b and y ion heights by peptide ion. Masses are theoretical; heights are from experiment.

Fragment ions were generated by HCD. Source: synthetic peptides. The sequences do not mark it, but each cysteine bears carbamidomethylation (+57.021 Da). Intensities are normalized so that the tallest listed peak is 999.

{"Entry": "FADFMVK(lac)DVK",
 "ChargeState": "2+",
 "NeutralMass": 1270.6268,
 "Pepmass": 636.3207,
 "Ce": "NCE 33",
 "ions": [[147.113, 999, "y1"], [219.113, 443, "b2"], [246.181, 294, "y2"], [334.140, 376, "b3"], [361.208, 125, "y3"], [561.324, 179, "y4"], [660.393, 350, "y5"], [791.433, 244, "y6"], [1053.529, 436, "y8"], [1124.566, 117, "y9"]]}

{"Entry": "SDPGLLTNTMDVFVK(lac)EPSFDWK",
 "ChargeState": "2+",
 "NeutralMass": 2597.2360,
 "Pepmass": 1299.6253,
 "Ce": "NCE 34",
 "ions": [[147.113, 50, "y1"], [203.066, 17, "b2"], [333.192, 283, "y2"], [357.140, 161, "b4"], [448.219, 118, "y3"], [470.225, 253, "b5"], [583.309, 195, "b6"], [595.287, 94, "y4"], [682.320, 55, "y5"], [684.356, 86, "b7"], [779.372, 999, "y6"], [798.399, 28, "b8"], [899.447, 31, "b9"], [908.415, 219, "y7"], [1108.531, 262, "y8"], [1207.599, 128, "y9"], [1244.583, 31, "b12"], [1354.668, 142, "y10"], [1453.736, 57, "y11"], [1568.763, 48, "y12"], [1699.804, 42, "y13"]]}

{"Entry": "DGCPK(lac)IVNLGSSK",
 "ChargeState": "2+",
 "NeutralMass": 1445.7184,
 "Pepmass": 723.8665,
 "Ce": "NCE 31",
 "ions": [[147.113, 113, "y1"], [173.056, 131, "b2"], [234.145, 62, "y2"], [321.177, 43, "y3"], [333.086, 22, "b3"], [378.198, 95, "y4"], [421.707, 1, "b7²⁺"], [491.282, 75, "y5"], [509.301, 26, "y9²⁺"], [557.827, 999, "y10²⁺"], [563.782, 5, "b10²⁺"], [605.325, 233, "y6"], [637.842, 3, "y11²⁺"], [666.353, 94, "y12²⁺"], [704.394, 320, "y7"], [743.339, 4, "b6"], [817.478, 310, "y8"], [956.451, 49, "b8"], [1017.594, 99, "y9"], [1114.647, 635, "y10"], [1274.677, 4, "y11"], [1300.620, 3, "b12"], [1331.699, 7, "y12"]]}

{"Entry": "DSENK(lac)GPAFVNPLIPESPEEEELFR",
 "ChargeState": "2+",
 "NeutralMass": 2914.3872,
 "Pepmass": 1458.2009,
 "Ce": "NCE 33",
 "ions": [[175.119, 25, "y1"], [322.187, 10, "y2"], [435.271, 23, "y3"], [446.152, 13, "b4"], [564.314, 19, "y4"], [646.268, 58, "b5"], [693.357, 30, "y5"], [703.289, 18, "b6"], [822.399, 36, "y6"], [871.379, 17, "b8"], [1018.448, 23, "b9"], [1048.495, 57, "y8"], [1117.516, 29, "b10"], [1135.527, 77, "y9"], [1231.559, 10, "b11"], [1264.569, 8, "y10"], [1361.622, 999, "y11"], [1441.696, 10, "b13"], [1474.706, 49, "y12"], [1554.780, 8, "b14"], [1587.790, 14, "y13"], [1684.843, 140, "y14"], [1780.875, 7, "b16"], [1798.886, 56, "y15"], [1897.954, 11, "y16"]]}

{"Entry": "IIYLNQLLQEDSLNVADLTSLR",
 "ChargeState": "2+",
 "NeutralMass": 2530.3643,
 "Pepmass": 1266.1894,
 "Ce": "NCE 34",
 "ions": [[175.119, 255, "y1"], [227.175, 711, "b2"], [288.203, 90, "y2"], [375.235, 255, "y3"], [390.239, 552, "b3"], [476.283, 283, "y4"], [503.323, 111, "b4"], [589.367, 999, "y5"], [617.366, 94, "b5"], [704.394, 301, "y6"], [745.424, 227, "b6"], [775.431, 443, "y7"], [858.508, 134, "b7"], [874.499, 168, "y8"], [988.542, 399, "y9"], [1101.626, 159, "y10"], [1188.658, 670, "y11"], [1303.685, 488, "y12"], [1432.728, 512, "y13"], [1560.786, 479, "y14"], [1657.880, 39, "b14"], [1673.870, 638, "y15"], [1786.954, 193, "y16"], [1915.013, 53, "y17"]]}

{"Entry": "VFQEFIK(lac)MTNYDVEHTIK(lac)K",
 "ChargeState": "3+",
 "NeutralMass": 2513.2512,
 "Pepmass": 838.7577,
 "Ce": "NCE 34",
 "ions": [[147.113, 286, "y1"], [247.144, 565, "b2"], [347.229, 951, "y2"], [349.713, 72, "y5²⁺"], [375.203, 457, "b3"], [460.313, 302, "y3"], [463.769, 69, "y7²⁺"], [504.245, 276, "b4"], [561.361, 438, "y4"], [602.814, 142, "y9²⁺"], [651.314, 162, "b5"], [659.836, 109, "y10²⁺"], [698.420, 662, "y5"], [710.359, 321, "y11²⁺"], [737.358, 49, "b11²⁺"], [764.398, 83, "b6"], [775.880, 421, "y12²⁺"], [827.462, 481, "y6"], [875.938, 627, "y13²⁺"], [926.531, 500, "y7"], [932.480, 146, "y14²⁺"], [1006.014, 112, "y15²⁺"], [1041.557, 768, "y8"], [1070.535, 118, "y16²⁺"], [1084.522, 57, "b17²⁺"], [1204.621, 601, "y9"], [1318.664, 597, "y10"], [1419.711, 999, "y11"], [1550.752, 714, "y12"], [1750.868, 270, "y13"]]}